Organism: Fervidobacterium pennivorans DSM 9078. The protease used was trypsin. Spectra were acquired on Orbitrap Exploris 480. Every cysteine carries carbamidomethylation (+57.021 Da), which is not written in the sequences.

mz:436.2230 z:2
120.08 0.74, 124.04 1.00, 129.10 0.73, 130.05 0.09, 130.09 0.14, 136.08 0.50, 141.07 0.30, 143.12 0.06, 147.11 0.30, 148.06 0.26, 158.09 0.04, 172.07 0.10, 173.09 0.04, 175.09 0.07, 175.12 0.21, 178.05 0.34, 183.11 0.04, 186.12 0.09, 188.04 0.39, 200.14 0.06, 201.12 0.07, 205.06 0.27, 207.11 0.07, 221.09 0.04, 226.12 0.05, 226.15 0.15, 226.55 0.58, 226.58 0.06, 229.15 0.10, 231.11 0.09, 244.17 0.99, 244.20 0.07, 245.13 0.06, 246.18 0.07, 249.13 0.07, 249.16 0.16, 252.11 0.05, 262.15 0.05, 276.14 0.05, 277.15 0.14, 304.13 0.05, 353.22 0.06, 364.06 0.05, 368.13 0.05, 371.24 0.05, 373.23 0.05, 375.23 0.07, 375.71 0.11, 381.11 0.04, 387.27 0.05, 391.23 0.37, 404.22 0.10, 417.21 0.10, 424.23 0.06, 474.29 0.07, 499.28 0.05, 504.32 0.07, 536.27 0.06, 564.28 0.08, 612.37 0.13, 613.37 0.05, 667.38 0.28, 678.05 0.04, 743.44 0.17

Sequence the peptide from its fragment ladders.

The precursor ion at m/z 436.2230 carries charge 2+, so its neutral mass is 870.431 Da.

y series read C-terminus first; origin at water plus a proton (19.018):
y1 147.11: +128.09 = K
y2 244.17: +97.06 = P
y3 391.23: +147.06 = F
y4 504.32: +113.09 = L/I
y5 667.38: +163.06 = Y
From: last y ion; to: whole peptide (MH+); difference: 204.06 = a gap (could be G + M(+15.99), in either order)

The b ions, taken from the N-terminus, build up from a proton (1.007):
b2 205.06: +204.05 = a gap (could be G + M(+15.99), in either order)
b3 368.13: +163.07 = Y

These singly charged ions give only part of the sequence: {204.05}YLFPK. Each L may be isoleucine.

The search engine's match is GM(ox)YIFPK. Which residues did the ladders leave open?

GM(ox) accounts for the 204.05 gap (calc. 204.057).
The peptide's calculated mass is 870.431 Da.

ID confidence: 99%
Ion assignments: imm(F) 120.08 | y1-18 129.10 | y1-17 130.09 | imm(Y) 136.08 | b2-64 141.07 | y1 147.11 | b2 205.06 | y2-18 226.15 | y2 244.17 | b3-64 304.13 | b3 368.13 | y3-18 373.23 | y3 391.23 | p-64^2+ 404.22 | b4-64 417.21 | y4 504.32 | y5 667.38